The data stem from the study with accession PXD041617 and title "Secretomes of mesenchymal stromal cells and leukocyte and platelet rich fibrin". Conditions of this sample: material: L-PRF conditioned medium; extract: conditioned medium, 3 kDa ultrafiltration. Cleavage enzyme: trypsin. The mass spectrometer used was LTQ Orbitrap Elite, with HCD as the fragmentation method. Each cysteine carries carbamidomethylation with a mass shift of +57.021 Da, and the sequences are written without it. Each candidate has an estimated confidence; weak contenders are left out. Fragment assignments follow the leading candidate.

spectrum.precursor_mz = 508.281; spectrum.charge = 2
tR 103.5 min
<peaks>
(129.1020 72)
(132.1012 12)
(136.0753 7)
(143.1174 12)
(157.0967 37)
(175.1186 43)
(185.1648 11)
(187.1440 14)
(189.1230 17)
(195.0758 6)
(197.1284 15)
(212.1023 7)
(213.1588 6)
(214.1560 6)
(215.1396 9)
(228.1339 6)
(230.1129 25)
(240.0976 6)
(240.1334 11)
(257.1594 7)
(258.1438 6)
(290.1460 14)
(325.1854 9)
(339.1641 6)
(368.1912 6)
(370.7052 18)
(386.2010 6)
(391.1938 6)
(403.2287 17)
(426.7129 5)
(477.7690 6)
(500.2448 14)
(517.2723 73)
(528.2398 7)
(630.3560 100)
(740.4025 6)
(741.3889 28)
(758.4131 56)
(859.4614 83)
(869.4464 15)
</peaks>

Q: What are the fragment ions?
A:
- 175.1186: y1
- 290.1460: y2
- 403.2287: y3
- 517.2723: y4
- 630.3560: y5
- 758.4131: y6
- 859.4614: y7
- 157.0967: b1
- 258.1438: b2
- 386.2010: b3
- 500.2448: y4-NH3
- 740.4025: y6-H2O
- 741.3889: y6-NH3
- 370.7052: y6-H2O++
- 240.1334: b2-H2O
- 368.1912: b3-H2O
- 129.1020: a1
- 212.1023: TQ-H2O internal
- 228.1339: LN internal
- 230.1129: TQ internal

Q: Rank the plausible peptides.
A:
#1 (+43.01)-LTQLNLDR	90%

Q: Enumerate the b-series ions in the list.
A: b1, b2 and b3.

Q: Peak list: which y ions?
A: y1, y2, y3, y4, y5, y6 and y7.

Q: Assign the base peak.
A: The identity of the m/z 630.3560 peak is y5: the last 5 residues (LNLDR), charge 1+.